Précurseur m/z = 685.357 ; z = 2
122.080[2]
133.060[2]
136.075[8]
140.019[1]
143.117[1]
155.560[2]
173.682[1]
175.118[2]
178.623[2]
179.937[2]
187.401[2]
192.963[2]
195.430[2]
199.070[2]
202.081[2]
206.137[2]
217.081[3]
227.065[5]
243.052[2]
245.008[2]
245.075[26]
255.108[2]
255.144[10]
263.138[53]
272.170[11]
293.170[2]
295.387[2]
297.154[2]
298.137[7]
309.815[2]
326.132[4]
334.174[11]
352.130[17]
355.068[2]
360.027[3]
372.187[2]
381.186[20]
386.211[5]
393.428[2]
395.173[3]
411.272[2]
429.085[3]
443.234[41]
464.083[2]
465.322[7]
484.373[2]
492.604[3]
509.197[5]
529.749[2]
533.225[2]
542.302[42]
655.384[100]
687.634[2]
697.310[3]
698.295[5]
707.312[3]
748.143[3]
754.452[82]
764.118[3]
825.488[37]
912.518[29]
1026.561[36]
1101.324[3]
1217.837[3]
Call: EDVNSAVIVGNPR, confident
Modified residues: none
Molecular formula: C57H96N18O21
Theoretical neutral mass: 1368.6997 Da
Explained intensity: 68%
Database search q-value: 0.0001
Fragment annotation:
y1: 175.118
int NS: 202.081
a2: 217.081
b2-H2O: 227.065
b2: 245.075
y2-NH3: 255.144
y2: 272.170
b3-H2O: 326.132
int VNSA: 372.187
y3: 386.211
y4: 443.234
y5: 542.302
y6: 655.384
b7-H2O: 697.310
b7-NH3: 698.295
y7: 754.452
y8: 825.488
y9: 912.518
y10: 1026.561

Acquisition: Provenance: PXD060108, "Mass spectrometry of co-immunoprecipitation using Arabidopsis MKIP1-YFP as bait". The sample material stems from Arabidopsis thaliana. Recorded for this sample: strain: Col-0; extract: anti-YFP co-immunoprecipitate. Digest: trypsin. Which instrument? Q Exactive. Where isotope peaks gave a fragment's charge, it was converted to its singly charged m/z.